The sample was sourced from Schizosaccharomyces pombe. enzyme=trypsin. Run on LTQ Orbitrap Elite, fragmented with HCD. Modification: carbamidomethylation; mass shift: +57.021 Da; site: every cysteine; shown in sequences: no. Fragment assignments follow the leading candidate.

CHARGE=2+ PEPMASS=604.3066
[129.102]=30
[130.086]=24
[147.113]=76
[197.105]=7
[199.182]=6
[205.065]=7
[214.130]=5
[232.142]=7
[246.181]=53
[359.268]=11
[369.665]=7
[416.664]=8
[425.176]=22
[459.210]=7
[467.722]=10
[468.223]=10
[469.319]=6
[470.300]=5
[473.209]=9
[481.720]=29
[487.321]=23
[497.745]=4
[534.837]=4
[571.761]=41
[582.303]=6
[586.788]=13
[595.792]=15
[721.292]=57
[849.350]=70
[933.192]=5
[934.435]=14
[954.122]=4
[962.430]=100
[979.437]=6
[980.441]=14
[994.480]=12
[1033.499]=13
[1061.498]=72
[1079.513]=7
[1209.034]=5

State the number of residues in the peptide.
10 amino acid residues.

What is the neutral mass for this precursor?
1206.599 Da, calculated as (m/z − 1.00728) × 2.

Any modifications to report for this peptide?
The answer is no.

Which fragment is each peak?
147.113,y1 +K
246.181,y2 +V
359.268,y3 +L
487.321,y4 +Q
994.480,y8
497.745,y8++
214.130,b2 +GR
721.292,b6
849.350,b7 +Q
425.176,b7++
962.430,b8 +L
481.720,b8++
1061.498,b9 +V
129.102,y1-H2O
130.086,y1-NH3
470.300,y4-NH3
197.105,b2-NH3
416.664,b7-NH3++
473.209,b8-NH3++
934.435,a8
1033.499,a9
595.792,precursor-NH3++

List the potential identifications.
GRDNYDQLVK (very strong)

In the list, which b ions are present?
b2, b6, b7, b8 and b9.